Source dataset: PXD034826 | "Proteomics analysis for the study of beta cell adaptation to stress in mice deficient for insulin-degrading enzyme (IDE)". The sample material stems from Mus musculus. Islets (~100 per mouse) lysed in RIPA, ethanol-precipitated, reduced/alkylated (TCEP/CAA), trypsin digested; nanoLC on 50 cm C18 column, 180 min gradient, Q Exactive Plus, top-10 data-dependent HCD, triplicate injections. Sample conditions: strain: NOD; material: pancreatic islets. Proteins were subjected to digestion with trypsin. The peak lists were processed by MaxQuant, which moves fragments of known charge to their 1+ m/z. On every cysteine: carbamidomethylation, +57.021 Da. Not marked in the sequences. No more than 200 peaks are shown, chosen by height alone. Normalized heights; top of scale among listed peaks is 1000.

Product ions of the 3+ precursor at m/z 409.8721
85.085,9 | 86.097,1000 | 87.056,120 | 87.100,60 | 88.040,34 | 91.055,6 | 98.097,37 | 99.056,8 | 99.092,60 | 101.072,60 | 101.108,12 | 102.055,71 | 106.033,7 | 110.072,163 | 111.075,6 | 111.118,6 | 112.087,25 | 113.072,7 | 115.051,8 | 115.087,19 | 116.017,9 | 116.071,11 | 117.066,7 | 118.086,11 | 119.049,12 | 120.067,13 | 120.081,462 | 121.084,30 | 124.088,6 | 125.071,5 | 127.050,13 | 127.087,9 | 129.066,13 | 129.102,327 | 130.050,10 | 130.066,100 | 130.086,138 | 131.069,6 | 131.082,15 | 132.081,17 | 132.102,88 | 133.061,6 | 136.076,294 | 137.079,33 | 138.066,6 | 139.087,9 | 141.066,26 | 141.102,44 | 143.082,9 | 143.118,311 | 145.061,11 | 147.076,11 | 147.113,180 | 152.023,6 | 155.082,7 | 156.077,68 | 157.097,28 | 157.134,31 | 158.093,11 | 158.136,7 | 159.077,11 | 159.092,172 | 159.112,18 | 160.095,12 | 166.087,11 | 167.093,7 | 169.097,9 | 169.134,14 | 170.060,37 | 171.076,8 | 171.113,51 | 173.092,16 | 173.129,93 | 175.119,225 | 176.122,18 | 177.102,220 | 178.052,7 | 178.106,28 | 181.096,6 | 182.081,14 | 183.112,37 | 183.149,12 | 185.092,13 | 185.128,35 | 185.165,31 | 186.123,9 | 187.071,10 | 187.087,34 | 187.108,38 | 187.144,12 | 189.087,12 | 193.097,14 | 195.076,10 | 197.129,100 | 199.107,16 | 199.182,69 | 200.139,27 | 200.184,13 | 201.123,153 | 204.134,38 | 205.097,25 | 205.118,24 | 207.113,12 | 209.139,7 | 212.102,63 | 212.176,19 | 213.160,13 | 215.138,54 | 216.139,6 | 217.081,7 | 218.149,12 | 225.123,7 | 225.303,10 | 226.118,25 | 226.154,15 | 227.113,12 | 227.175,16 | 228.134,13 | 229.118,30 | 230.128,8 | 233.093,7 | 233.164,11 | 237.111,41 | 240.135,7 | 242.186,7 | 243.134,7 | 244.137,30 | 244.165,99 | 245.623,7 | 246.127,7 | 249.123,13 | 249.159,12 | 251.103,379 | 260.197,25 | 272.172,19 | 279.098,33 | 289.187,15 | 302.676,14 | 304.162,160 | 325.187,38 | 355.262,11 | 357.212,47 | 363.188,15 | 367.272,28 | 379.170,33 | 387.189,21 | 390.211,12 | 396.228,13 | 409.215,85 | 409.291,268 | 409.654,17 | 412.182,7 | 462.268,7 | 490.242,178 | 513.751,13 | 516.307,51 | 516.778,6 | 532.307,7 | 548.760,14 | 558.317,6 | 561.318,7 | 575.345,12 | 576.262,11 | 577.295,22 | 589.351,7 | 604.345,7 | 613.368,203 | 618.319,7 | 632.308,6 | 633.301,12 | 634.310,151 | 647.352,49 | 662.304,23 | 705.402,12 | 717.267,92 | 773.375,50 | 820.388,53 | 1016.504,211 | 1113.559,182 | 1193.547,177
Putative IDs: {"NPSRPWWER": "99%"}
Elemental formula: C56H78N18O14; Precursor error: -0.0 ppm; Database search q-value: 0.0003; Measured neutral mass: 1226.594 Da; Specificity: one end was not made by the enzyme; Order not fixed by the main ion series: S3-R4, P5-W6
Ion assignments:
175.119 → y1
304.162 → y2
490.242 → y3
245.623 → y3^2+
773.375 → y5
387.189 → y5^2+
1016.504 → y7
1113.559 → y8
212.102 → b2
158.093 → y1-17
237.111 → y3-17^2+
195.076 → b2-17
87.056 → a1
102.055 → E immonium
112.087 → R-17 immonium
159.092 → W immonium
160.095 → W immonium isotope
176.122 → y1 isotope